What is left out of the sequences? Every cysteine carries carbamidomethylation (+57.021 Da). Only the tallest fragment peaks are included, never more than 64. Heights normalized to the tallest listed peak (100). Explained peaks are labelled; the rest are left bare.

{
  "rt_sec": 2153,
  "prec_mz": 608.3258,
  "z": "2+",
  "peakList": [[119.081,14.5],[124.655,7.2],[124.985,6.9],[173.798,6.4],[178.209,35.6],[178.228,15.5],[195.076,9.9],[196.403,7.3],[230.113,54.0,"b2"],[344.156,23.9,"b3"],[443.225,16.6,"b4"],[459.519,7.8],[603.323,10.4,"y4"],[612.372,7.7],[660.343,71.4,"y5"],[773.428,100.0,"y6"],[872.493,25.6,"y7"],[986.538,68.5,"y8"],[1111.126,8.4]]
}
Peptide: TQNVLGEK[+114.0429]GR (prob. 99%)
Elemental formula: C49H86N18O18
Error: +0.2 ppm
Matched intensity: 74%
Protein: Small ribosomal subunit protein uS3 (RPS3, P23396)
Taxon: Homo sapiens
Residues the ladder does not order: T1-Q2, E7-R10

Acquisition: The sample was prepared from Homo sapiens. Experimental condition: strain: HEK293T; material: cells; genotype: mysterin RING finger and RZ finger mutant (H4014N/H4509A) overexpression; extract: K-ε-GG ubiquitin remnant peptide enrichment. Protein digestion was performed with trypsin. Spectra from Orbitrap Fusion Lumos, fragmentation method HCD.